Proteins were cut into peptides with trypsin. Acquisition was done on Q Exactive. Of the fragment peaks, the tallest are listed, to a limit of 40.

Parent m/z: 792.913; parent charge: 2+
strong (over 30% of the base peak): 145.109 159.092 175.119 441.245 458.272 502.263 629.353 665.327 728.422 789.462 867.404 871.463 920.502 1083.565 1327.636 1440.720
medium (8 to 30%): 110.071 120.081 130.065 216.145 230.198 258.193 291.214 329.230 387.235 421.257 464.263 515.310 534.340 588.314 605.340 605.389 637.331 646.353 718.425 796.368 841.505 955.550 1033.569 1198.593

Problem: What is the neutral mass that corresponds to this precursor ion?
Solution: Neutral mass: 1583.811 Da; formula: (m/z − 1.00728) × 2.

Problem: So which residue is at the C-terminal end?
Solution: R (arginine).

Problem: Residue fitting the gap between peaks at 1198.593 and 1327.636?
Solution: Here the gap is 129.043, a match for glutamate (E) with its residue mass of 129.043.

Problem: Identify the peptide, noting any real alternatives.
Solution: (+144.10)-LEDYMALFPSVR
Confidence: confident

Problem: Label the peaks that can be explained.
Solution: immonium F = 120.081; cleaved tag = 145.109; y1 = 175.119; a1 = 230.198; b1 = 258.193; b2 = 387.235; y4-NH3 = 441.245; y4 = 458.272; b3 = 502.263; y5-NH3 = 588.314; y5 = 605.340; a4 = 637.331; b4 = 665.327; y6 = 718.425; y7 = 789.462; b5 = 796.368; b6 = 867.404; y8 = 920.502; y9 = 1083.565; y10 = 1198.593; y11 = 1327.636

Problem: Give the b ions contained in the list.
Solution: b1, b2, b3, b4, b5 and b6.

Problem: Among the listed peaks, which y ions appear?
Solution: y1, y4, y5, y6, y7, y8, y9, y10 and y11.

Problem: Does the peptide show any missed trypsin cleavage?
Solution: None present.